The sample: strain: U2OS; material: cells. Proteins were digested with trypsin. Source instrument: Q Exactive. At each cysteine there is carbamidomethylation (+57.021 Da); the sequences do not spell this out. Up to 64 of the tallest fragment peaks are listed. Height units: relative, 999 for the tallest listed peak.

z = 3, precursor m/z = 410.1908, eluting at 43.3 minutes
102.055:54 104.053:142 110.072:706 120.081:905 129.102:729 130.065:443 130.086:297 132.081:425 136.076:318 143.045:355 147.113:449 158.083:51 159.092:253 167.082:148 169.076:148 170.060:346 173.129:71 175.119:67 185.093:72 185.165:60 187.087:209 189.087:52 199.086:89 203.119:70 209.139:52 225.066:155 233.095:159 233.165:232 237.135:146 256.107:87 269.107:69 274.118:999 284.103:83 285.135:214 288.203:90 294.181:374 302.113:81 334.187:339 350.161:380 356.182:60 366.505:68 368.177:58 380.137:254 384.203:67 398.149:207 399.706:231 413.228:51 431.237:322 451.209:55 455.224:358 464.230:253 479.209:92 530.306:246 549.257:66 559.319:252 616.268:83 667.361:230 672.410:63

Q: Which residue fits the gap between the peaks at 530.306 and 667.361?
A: Here the gap is 137.055, a match for histidine (H) with its residue mass of 137.059.

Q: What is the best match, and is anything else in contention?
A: DWEMHVHFK
Estimated confidence: very strong, 99%

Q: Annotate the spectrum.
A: a2 274.12 | F immonium 120.08 | y1-H2O 129.10 | H immonium 110.07 | y1 147.11 | y2 294.18 | y7-H2O^2 455.22 | y5^2 334.19 | y3 431.24 | y1-NH3 130.09 | int. EMH-H2O 380.14 | W immonium 159.09 | y7^2 464.23 | y4 530.31 | y6^2 399.71 | y5 667.36 | int. HF 285.14 | int. EMH 398.15 | int. HV 237.14 | M immonium 104.05 | b2-H2O 284.10 | b2 302.11 | int. MH 269.11 | int. VHF 384.20 | int. MHV 368.18 | E immonium 102.06 | int. HV-CO 209.14 | y3-H2O 413.23

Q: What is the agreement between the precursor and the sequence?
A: Computed m/z 410.1904, giving +0.9 ppm error.